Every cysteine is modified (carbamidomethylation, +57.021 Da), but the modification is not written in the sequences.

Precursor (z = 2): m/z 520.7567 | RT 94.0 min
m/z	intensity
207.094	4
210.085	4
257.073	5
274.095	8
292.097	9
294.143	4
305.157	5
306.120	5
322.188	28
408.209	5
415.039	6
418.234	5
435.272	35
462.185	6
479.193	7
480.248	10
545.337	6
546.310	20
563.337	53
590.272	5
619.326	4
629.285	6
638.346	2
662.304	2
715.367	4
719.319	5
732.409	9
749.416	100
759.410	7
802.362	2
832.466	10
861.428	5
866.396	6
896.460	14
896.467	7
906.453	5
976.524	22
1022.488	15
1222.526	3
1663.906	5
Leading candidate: GSM[Oxidation]WQLFR
Confidence: 0.99
Formula: C47H69N13O12S
Calculated monoisotopic mass: 1039.4909 Da
Precursor error: +7.6 ppm
Explained intensity: 61%
Bond coverage: 6 of 7
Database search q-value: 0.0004
Neutral mass: 1039.499 Da
Peak identities:
  749.416 y5
  563.337 y4
  435.272 y3
  322.188 y2
  546.310 y4-17
  896.460 y6
  292.097 b3
  462.185 internal-M[Oxidation]WQ
  866.396 b7
  305.157 y2-17
  719.319 b6

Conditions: Taxonomy: Xenopus laevis. Experimental condition: material: chromatin immunoprecipitate from sperm nuclei replicated in egg extract; extract: formaldehyde cross-linked chromatin immunoprecipitation, in-gel tryptic digest. Enzymatic digestion was performed using trypsin. Analysis was carried out on TripleTOF 4600.